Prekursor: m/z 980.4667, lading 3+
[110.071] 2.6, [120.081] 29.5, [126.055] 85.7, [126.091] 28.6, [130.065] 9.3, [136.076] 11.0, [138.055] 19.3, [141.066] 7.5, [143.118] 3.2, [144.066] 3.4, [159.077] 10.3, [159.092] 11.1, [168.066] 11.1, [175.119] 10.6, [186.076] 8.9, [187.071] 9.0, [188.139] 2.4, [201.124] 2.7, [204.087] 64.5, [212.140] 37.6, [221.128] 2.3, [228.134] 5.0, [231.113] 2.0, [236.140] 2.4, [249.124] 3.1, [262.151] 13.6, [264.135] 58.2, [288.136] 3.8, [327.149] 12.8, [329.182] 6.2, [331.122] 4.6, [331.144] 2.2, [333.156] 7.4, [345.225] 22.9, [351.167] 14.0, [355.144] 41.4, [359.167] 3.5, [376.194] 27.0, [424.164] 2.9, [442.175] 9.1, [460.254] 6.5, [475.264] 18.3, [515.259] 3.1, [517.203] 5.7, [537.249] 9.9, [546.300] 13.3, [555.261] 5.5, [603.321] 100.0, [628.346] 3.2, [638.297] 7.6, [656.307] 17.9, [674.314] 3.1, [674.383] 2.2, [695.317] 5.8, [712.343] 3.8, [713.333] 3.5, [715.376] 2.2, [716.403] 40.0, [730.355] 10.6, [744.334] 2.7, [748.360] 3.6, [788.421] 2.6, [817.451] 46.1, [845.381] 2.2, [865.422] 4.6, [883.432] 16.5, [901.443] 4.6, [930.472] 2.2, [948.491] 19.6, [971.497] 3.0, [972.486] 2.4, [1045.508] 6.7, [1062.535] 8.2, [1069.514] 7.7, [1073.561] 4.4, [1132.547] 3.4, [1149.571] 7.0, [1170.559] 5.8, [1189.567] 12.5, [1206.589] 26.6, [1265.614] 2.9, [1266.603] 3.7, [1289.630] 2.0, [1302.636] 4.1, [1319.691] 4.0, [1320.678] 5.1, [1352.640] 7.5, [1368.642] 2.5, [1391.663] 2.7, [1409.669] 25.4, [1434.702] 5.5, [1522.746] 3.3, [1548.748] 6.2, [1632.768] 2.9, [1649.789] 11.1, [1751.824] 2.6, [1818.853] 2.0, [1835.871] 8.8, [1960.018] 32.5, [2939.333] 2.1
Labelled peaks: nothing assigned
Likeliest peptide: unknown
Observed mass: 2938.378 Da

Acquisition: Species of origin: Homo sapiens. Experimental condition: strain: HEK293T; material: cell lysate pulldown; extract: neutravidin affinity pulldown. Protease: trypsin. What were the spectra measured on? Orbitrap Exploris 480. Multiply charged fragments may be listed at their singly charged m/z, since the data were charge-deconvoluted.